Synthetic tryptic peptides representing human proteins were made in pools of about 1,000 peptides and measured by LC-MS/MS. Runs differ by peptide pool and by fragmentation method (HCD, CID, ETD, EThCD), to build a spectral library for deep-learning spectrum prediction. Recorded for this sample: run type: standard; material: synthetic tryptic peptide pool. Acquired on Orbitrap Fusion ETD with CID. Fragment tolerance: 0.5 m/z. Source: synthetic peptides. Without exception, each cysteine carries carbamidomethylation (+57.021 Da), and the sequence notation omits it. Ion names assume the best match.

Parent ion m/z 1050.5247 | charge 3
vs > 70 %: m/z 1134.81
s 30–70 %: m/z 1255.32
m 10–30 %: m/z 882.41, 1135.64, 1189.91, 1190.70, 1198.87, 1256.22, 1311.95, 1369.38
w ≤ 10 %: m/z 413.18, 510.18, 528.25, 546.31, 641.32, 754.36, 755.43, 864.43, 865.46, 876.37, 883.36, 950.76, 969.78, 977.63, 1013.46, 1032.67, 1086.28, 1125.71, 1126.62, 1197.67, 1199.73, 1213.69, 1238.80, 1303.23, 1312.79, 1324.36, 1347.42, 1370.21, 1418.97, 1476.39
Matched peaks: y5 = 546.31 | y8 = 876.37 | y9 = 1013.46 | y18^2+ = 1086.28 | y19^2+ = 1134.81 | y20^2+ = 1198.87 | y21^2+ = 1255.32 | y22^2+ = 1311.95 | y23^2+ = 1369.38 | y24^2+ = 1418.97 | y25^2+ = 1476.39 | b4 = 413.18 | b6 = 641.32 | b7 = 754.36 | b8 = 882.41 | y19-18^2+ = 1125.71 | b5-18 = 510.18 | b8-18 = 864.43 | y20-18^2+ or y20-17^2+ = 1189.91 | b7 iso1 = 755.43 | b8 iso1 = 883.36
Match: PTDVDILQPSFNFLYWSLHQTTPSSQK (0.99)
Modifications: none; Chemical formula: C145H213N35O44; Monoisotopic mass: 3148.5506 Da; Matched intensity: 72%; Cleavages seen: 11 of 26; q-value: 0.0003; Specificity: one end was not made by the enzyme; Order not shown by the fragments: P1-T2, S10-L18, Q20-T22, P23-K27